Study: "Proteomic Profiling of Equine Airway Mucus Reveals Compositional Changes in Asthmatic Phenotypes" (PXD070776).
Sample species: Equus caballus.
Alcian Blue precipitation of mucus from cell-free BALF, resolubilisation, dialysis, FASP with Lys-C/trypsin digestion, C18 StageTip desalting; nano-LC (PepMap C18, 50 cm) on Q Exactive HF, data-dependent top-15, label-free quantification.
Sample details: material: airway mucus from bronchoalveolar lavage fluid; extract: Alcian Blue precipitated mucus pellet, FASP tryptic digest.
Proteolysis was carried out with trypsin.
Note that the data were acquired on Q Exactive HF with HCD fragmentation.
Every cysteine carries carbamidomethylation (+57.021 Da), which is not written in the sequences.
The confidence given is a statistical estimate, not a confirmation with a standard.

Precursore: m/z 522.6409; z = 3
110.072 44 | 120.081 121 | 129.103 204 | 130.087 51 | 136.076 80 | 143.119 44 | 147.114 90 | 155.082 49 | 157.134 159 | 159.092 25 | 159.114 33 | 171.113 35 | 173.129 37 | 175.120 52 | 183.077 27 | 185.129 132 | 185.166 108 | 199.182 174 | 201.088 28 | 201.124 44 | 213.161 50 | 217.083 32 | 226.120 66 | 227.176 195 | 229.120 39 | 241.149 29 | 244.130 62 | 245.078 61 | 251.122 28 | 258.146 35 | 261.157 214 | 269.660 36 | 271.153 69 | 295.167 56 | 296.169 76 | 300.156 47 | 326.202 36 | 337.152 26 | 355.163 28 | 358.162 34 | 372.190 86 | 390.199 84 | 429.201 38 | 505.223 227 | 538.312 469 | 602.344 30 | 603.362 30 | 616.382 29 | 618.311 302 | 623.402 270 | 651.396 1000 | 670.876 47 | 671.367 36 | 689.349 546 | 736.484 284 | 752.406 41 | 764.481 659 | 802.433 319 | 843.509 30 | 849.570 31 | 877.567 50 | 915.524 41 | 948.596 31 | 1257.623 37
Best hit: RNPLGLIIALDENK, 0.99
Chemical formula: C69H120N20O21 | Backbone bonds with an ion: 11 of 13 | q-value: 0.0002 | Protein match: Maltase-glucoamylase (MGAM, A0A3Q2LDB5) | Position in protein: 863-876 | Protein's organism: Equus caballus | Residues whose order the peaks leave open: R1-N2, P3-L4
Peaks accounted for:
147.114  y1 +K
261.157  y2 +N
390.199  y3 +E
505.223  y4 +D
618.311  y5 +L
689.349  y6 +A
802.433  y7 +I
915.524  y8 +I
271.153  b2 +RN
241.149  b4²⁺ +PL
538.312  b5 +G
269.660  b5²⁺
651.396  b6 +L
326.202  b6²⁺
764.481  b7 +I
877.567  b8 +I
948.596  b9 +A
129.103  y1-H2O
130.087  y1-NH3
244.130  y2-NH3
372.190  y3-H2O
623.402  a6
736.484  a7
849.570  a8
143.119  internal LG-CO
157.134  internal IA-CO
171.113  internal LG
185.129  internal IA
199.182  internal LI-CO
201.124  internal LD-CO
217.083  internal DE-CO
227.176  internal LI
229.120  internal LD
245.078  internal DE
300.156  internal ALD
358.162  internal LDE
429.201  internal ALDE